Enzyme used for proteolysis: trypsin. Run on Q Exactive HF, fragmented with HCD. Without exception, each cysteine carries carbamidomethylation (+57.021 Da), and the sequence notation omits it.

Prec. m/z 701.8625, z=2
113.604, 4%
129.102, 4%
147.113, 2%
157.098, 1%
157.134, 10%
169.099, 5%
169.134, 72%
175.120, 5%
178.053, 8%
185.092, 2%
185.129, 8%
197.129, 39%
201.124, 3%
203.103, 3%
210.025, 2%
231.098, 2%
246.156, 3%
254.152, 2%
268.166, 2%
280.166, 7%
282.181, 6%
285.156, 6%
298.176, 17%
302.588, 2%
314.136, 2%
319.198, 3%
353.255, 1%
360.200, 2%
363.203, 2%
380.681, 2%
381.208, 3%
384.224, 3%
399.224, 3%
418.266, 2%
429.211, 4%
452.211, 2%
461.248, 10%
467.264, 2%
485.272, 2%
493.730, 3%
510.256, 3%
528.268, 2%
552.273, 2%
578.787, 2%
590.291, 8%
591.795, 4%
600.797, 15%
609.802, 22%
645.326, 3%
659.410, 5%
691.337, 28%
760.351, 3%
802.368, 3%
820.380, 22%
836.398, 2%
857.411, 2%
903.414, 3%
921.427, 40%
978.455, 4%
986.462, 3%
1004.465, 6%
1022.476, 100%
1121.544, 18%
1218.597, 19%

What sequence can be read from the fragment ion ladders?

Precursor record: m/z 701.8625 | charge 2+ | neutral mass 1401.710 Da.

Starting from water plus a proton (19.018), the y series reads from the C-terminus:
y1 175.120: +156.102 = R
y2 246.156: +71.036 = A
y3 360.200: +114.044 = N
y4 461.248: +101.048 = T
y5 590.291: +129.043 = E
y6 691.337: +101.046 = T
y7 820.380: +129.043 = E
y8 921.427: +101.047 = T
y9 1022.476: +101.049 = T
y10 1121.544: +99.068 = V
y11 1218.597: +97.053 = P
From the last y ion to the intact peptide (MH+): 184.12 = a gap that fits A + L/I (order open)

The b ladder begins at 1.007 (a proton) and is read from the N-terminus:
b2 185.129: +184.122 = a gap that fits A + L/I (order open)
b3 282.181: +97.052 = P

These steps get as far as <gap 184.122>PVTTETETNAR, leaving the gaps open.

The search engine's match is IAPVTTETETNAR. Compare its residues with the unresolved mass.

184.122: IA, 184.121 by calculation
The peptide's calculated mass is 1401.710 Da.

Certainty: 99%
Annotation: 175.120 is y1; 246.156 is y2; 360.200 is y3; 461.248 is y4; 590.291 is y5; 691.337 is y6; 820.380 is y7; 921.427 is y8; 1022.476 is y9; 1121.544 is y10; 1218.597 is y11; 609.802 is y11^2; 645.326 is y12^2; 185.129 is b2; 282.181 is b3; 802.368 is y7-H2O; 903.414 is y8-H2O; 452.211 is y8-H2O^2; 1004.465 is y9-H2O; 552.273 is y10-H2O^2; 600.797 is y11-H2O^2; 157.134 is a2; 169.099 is internal-AP; 169.134 is internal-PV-CO; 185.092 is internal-TT-H2O; 197.129 is internal-PV; 201.124 is internal-VT; 203.103 is internal-TT; 231.098 is internal-TE; 268.166 is internal-APV; 280.166 is internal-PVT-H2O; 298.176 is internal-PVT; 399.224 is internal-PVTT; 528.268 is internal-PVTTE